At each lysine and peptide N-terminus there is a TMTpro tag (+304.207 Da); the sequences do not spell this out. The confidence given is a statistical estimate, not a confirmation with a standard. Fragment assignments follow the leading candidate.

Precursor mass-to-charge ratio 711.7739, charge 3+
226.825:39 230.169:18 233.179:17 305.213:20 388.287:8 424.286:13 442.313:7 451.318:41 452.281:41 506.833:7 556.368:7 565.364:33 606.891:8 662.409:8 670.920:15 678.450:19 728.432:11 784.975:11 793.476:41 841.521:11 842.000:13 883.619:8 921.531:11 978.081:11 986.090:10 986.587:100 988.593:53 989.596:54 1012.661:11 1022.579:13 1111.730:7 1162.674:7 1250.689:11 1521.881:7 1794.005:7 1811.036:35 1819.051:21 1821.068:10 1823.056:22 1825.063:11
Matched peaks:
305.213 → whole tag
424.286 → a1
442.313 → y2^2
451.318 → y1
452.281 → b1
506.833 → y3^2
556.368 → y4^2
565.364 → b2
606.891 → y5^2
662.409 → y6-NH3^2
670.920 → y6^2
678.450 → b3
728.432 → y7^2
784.975 → y8^2
793.476 → b4
841.521 → y9^2
842.000 → b9^2
883.619 → y2
921.531 → b5
1012.661 → y3
1022.579 → b6
1111.730 → y4
1250.689 → b8
Likeliest peptide: FLLDQTVEKK
Posterior probability: 0.99
PTMs: only the fixed ones | Monoisotopic mass: 2132.3027 Da | Precursor mass error: -1.3 ppm | Explained intensity: 46% | Cleavages seen: 9 of 9 | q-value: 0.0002 | From protein: PLD phosphodiesterase domain-containing protein (Bd3603, Q6MHE6) | Observed mass: 2132.300 Da

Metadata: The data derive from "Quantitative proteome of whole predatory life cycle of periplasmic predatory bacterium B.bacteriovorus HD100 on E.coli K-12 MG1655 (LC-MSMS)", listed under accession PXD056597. Biological source: Bdellovibrio bacteriovorus HD100. Conditions of this sample: strain: HD100 and K-12 MG1655; material: cell pellet; genotype: wild type; medium: Ca/HEPES buffer. Cleaved with trypsin. Acquisition was done on Orbitrap Fusion Lumos.